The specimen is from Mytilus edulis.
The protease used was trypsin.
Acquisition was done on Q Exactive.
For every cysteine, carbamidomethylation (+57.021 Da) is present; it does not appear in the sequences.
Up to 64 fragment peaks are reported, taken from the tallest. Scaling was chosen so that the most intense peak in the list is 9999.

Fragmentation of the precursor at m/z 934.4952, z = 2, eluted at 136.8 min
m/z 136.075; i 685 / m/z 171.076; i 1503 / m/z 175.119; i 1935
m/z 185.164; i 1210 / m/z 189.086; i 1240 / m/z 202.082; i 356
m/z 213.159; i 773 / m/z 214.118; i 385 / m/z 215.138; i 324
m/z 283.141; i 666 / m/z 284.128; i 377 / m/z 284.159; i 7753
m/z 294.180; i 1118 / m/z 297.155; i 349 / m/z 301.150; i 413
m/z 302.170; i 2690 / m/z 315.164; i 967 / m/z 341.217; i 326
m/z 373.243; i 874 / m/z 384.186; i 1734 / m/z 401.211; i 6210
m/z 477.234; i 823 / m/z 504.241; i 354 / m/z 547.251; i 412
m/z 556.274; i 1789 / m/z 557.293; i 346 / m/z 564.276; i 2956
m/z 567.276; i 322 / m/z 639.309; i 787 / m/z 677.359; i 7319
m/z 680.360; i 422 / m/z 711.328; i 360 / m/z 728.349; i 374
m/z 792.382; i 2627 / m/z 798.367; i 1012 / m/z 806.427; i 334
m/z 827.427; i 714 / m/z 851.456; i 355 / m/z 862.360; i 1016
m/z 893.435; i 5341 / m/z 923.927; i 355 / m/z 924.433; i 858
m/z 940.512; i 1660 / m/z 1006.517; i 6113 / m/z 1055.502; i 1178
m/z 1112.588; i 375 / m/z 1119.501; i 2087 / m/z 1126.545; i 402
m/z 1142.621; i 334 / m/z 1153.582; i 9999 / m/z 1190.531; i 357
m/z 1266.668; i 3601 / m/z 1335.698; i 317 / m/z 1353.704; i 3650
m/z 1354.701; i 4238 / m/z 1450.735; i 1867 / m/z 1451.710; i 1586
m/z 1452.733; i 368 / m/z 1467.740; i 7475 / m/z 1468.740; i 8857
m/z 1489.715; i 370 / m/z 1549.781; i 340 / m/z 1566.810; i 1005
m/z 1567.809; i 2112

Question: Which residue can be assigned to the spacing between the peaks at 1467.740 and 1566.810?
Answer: Measured gap 99.070 versus residue mass 99.068: a match to valine (V).

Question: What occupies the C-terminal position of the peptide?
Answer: R, arginine.

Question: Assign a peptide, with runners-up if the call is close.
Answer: STLVNSLFLTDLYPER (prob. 99%)

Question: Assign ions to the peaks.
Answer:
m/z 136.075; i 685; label imm Y / m/z 171.076; i 1503; label b2-H2O / m/z 175.119; i 1935; label y1
m/z 185.164; i 1210; label internal LV-CO / m/z 189.086; i 1240; label b2 / m/z 202.082; i 356; label internal NS
m/z 213.159; i 773; label internal LV / m/z 214.118; i 385; label internal VN / m/z 215.138; i 324; label internal TL
m/z 283.141; i 666; label internal VNS-H2O / m/z 284.128; i 377; label none / m/z 284.159; i 7753; label b3-H2O
m/z 294.180; i 1118; label none / m/z 297.155; i 349; label internal NSL-H2O / m/z 301.150; i 413; label internal VNS
m/z 302.170; i 2690; label b3 / m/z 315.164; i 967; label internal NSL / m/z 341.217; i 326; label none
m/z 373.243; i 874; label none / m/z 384.186; i 1734; label y3-NH3 / m/z 401.211; i 6210; label y3
m/z 477.234; i 823; label internal FLTD / m/z 504.241; i 354; label none / m/z 547.251; i 412; label y4-NH3
m/z 556.274; i 1789; label none / m/z 557.293; i 346; label none / m/z 564.276; i 2956; label y4
m/z 567.276; i 322; label none / m/z 639.309; i 787; label none / m/z 677.359; i 7319; label y5
m/z 680.360; i 422; label none / m/z 711.328; i 360; label none / m/z 728.349; i 374; label none
m/z 792.382; i 2627; label y6 / m/z 798.367; i 1012; label none / m/z 806.427; i 334; label none
m/z 827.427; i 714; label none / m/z 851.456; i 355; label none / m/z 862.360; i 1016; label none
m/z 893.435; i 5341; label y7 / m/z 923.927; i 355; label none / m/z 924.433; i 858; label none
m/z 940.512; i 1660; label none / m/z 1006.517; i 6113; label y8 / m/z 1055.502; i 1178; label none
m/z 1112.588; i 375; label none / m/z 1119.501; i 2087; label none / m/z 1126.545; i 402; label none
m/z 1142.621; i 334; label none / m/z 1153.582; i 9999; label y9 / m/z 1190.531; i 357; label none
m/z 1266.668; i 3601; label y10 / m/z 1335.698; i 317; label y11-H2O / m/z 1353.704; i 3650; label y11
m/z 1354.701; i 4238; label y11 13C / m/z 1450.735; i 1867; label b13-NH3 / m/z 1451.710; i 1586; label none
m/z 1452.733; i 368; label none / m/z 1467.740; i 7475; label y12 / m/z 1468.740; i 8857; label y12 13C
m/z 1489.715; i 370; label none / m/z 1549.781; i 340; label y13-NH3 / m/z 1566.810; i 1005; label y13
m/z 1567.809; i 2112; label none

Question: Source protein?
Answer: SEPT2 (MEDL_3135, A0A8S3PX86), residues 310 to 325.

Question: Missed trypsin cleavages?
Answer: None.